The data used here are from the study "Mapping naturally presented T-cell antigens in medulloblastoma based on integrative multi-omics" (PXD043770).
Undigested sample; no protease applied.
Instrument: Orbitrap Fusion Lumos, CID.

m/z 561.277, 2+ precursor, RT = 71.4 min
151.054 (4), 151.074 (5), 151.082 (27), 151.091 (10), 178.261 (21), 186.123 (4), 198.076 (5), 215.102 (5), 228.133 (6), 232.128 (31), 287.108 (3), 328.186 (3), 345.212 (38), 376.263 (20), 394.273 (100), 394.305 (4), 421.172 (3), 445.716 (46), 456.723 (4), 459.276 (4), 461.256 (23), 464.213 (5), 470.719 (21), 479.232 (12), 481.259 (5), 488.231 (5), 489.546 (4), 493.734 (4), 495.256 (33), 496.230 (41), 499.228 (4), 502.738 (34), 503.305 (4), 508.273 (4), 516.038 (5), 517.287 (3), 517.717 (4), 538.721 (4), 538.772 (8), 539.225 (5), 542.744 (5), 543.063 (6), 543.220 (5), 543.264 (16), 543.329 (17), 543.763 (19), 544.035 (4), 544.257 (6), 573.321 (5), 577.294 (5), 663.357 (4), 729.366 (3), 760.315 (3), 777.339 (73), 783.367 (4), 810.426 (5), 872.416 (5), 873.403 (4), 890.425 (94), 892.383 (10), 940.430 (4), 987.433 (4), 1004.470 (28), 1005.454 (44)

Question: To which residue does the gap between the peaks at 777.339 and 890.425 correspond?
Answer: The separation is 113.086, consistent with leucine or isoleucine (L/I) at residue mass 113.084.

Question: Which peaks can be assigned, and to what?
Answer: 232.128 -> y2, 345.212 -> y3, 573.321 -> y5, 421.172 -> b3, 777.339 -> b6, 890.425 -> b7, 1004.470 -> b8, 215.102 -> y2-17, 328.186 -> y3-17, 760.315 -> b6-17, 872.416 -> b7-18, 873.403 -> b7-17, 987.433 -> b8-17

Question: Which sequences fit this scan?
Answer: QEYQDLLNV
Probability correct: 98%
Also possible: none in contention

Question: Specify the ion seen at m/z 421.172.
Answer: Assignment for m/z 421.172: b3, i.e. the first 3 residues (QEY), charge 1+.